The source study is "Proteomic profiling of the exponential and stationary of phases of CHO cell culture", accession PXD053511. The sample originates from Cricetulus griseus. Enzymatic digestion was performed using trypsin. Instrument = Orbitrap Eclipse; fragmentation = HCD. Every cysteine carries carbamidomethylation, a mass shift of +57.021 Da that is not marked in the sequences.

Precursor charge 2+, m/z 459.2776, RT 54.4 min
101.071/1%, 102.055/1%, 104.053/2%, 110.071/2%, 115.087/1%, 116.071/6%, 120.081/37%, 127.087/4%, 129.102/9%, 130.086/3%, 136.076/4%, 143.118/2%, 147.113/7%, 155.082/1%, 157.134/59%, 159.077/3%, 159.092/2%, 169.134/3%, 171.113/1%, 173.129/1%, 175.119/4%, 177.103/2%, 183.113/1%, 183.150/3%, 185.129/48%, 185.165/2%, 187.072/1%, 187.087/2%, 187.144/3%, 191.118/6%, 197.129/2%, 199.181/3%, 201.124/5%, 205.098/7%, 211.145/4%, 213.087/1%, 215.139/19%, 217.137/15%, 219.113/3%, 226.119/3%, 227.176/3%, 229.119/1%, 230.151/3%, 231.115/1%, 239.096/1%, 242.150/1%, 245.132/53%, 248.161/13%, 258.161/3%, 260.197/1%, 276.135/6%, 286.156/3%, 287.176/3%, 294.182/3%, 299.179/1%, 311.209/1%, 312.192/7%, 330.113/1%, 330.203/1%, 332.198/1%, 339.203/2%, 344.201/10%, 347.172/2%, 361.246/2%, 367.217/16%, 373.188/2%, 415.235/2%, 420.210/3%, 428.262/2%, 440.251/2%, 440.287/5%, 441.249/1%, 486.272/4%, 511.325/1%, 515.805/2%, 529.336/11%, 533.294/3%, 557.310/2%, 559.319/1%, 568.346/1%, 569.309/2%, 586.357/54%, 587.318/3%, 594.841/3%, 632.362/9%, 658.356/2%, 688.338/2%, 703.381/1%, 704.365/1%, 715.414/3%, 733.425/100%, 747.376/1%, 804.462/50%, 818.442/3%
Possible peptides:
1. IAFGAPLTK: 99%
PTMs: none; Elemental formula: C44H72N10O11; Calculated monoisotopic mass: 916.5382 Da; Intensity explained: 71%; Bond coverage: 7 of 8; Protein: Short-chain specific acyl-CoA dehydrogenase, mitochondrial (Acads, G3HI59); Position in protein: 298-306; Species: Cricetulus griseus
Fragment matches: 733.425: y7, 157.134: a2, 586.357: y6, 804.462: y8, 185.129: b2, 120.081: imm F, 215.139: internal LT, 367.217: y7(2+), 248.161: y2, 529.336: y5, 129.102: y1-H2O, 312.192: internal PLT, 205.098: internal FG, 147.113: y1, 276.135: internal AFG, 191.118: internal AF-CO, 440.287: y4-H2O, 211.145: internal PL, 183.150: internal PL-CO, 230.151: y2-H2O, 187.144: internal LT-CO, 130.086: y1-NH3, 294.182: internal PLT-H2O, 219.113: internal AF, 715.414: y7-H2O, 226.119: internal GAP, 347.172: internal AFGA, 339.203: internal GAPL, 373.188: internal FGAP, 197.129: internal LT-H2O, 361.246: y3, 177.103: internal FG-CO, 557.310: b6, 511.325: y5-H2O, 568.346: y6-H2O, 332.198: b3